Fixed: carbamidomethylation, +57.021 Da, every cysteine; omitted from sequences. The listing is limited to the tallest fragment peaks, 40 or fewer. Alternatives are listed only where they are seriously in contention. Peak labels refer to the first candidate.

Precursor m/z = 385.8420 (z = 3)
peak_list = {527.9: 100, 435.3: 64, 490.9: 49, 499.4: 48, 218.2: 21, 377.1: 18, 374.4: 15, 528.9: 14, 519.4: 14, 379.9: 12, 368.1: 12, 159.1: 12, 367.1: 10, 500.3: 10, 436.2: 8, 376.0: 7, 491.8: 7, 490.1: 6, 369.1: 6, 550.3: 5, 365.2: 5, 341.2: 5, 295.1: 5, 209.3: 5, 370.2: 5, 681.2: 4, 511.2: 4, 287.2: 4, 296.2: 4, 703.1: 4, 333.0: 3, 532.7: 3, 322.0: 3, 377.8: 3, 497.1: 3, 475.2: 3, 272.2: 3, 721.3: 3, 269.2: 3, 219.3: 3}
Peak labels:
y_3(2+) +CKK: 218.2
y_4 +D: 550.3
y_5 +M: 681.2
y_5(2+): 341.2
y_8(2+) +QGM: 499.4
y_9(2+) +G: 527.9
b_2 +TG: 159.1
b_3 +Q: 287.2
b_5 +GM: 475.2
b_7 +MD: 721.3
b_3-H2O: 269.2
y_3 or y_7(2+): 435.3
prec-H2O(3+): 379.9
Peptide matches: {"TGQGMMDCKK": 0.99}
Molecular formula: C44H78N14O16S3
Precursor error: +13.8 ppm
Share of listed intensity explained: 55%
Cleavages seen: 6 of 9
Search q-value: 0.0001
Precursor neutral mass: 1154.504 Da
Stretches of unproven order: G4-M5, C8-K10

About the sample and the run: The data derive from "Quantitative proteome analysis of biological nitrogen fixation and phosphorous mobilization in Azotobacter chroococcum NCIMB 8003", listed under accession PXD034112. Label-free quantitative proteomics of the free-living diazotroph Azotobacter chroococcum grown under nitrogen-fixing (diazotrophic) and/or phosphorus-mobilizing conditions. Cells were sampled at matched growth and consumption rates to compare proteome changes between conditions. The dataset was later reanalysed to test how statistical methods affect functional enrichment. Sample details: organism: Azotobacter chroococcum; strain: NCIMB 8003; material: cells. Digestion protease: trypsin. Spectra were acquired by CID fragmentation; the instrument was Orbitrap Fusion. Fragment tolerance: 0.5 m/z.